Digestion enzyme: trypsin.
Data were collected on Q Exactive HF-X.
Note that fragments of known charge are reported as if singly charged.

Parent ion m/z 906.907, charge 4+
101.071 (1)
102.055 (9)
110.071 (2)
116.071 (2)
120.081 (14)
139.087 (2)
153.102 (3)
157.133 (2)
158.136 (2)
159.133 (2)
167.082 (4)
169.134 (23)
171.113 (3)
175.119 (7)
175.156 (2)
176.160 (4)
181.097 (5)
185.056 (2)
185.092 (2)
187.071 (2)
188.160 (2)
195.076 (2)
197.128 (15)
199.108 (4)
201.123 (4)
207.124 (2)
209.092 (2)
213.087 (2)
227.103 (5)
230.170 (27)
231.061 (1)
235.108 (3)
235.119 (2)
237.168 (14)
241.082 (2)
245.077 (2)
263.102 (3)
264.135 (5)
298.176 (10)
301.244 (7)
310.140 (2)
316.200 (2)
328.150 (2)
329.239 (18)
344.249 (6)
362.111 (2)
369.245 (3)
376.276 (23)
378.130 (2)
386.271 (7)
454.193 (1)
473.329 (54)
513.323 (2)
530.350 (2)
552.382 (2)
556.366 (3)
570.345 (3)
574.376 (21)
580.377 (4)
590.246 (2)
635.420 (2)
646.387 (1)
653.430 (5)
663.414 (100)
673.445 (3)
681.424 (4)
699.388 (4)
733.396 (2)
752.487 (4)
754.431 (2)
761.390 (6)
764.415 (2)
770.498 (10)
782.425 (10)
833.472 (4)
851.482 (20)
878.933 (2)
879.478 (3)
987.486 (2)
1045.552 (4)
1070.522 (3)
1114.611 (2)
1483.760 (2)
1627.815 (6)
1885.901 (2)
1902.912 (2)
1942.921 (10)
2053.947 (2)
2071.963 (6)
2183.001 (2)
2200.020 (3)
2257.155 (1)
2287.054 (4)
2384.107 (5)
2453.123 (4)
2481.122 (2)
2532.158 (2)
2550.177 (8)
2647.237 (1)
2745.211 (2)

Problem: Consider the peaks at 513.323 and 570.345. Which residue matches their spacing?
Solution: Gap 57.022: glycine (G), residue mass 57.021.

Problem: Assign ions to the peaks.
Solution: 175.119 is y1, 1070.522 is y11, 1483.760 is y15, 1627.815 is y17, 878.933 is y18++, 1885.901 is y19, 1942.921 is y20, 2071.963 is y21, 2200.020 is y22, 2287.054 is y23, 2384.107 is y24, 2745.211 is y27, 329.239 is b1, 513.323 is b3, 570.345 is b4, 699.388 is b5, 2053.947 is y21-H2O, 2183.001 is y22-NH3, 2453.123 is y25-H3PO4, 2550.177 is y26-H3PO4, 2647.237 is y27-H3PO4, 782.425 is b6-H3PO4, 879.478 is b7-H3PO4, 301.244 is a1, 101.071 is immonium Q, 102.055 is immonium E, 230.170 is whole tag

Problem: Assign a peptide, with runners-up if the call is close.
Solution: [+229.1629]-VPSGET[+79.9663]PPS[+79.9663]PSQEGEEGSGLSRPGEAGLGGQER
Est. probability: 98%
Other contenders: none

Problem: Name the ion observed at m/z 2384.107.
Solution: m/z: 2384.107 | Ion: y24 | Description: the last 24 residues (PSQEGEEGSGLSRPGEAGLGGQER), charge 1+

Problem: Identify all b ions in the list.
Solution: b1, b3, b4 and b5.

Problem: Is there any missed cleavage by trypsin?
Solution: It has none.

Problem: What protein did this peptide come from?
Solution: Zinc finger protein 219 (ZNF219, Q9P2Y4), residues 690 to 722.